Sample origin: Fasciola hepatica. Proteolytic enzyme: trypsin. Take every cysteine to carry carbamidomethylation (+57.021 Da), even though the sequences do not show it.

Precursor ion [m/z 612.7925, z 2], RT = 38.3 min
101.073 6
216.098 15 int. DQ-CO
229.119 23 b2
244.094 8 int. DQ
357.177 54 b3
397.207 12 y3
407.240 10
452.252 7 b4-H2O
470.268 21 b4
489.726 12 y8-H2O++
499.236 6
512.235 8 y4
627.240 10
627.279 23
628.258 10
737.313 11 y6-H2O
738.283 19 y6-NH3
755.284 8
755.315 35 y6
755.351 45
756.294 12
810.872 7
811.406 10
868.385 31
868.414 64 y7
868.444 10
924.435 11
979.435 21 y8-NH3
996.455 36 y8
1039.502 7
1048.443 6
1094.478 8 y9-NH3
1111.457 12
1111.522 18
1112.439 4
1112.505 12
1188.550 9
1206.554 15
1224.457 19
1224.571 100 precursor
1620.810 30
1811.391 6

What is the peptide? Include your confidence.
LDQIQDDSYK (confidence 0.99)

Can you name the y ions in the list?
y3, y4, y6, y7 and y8.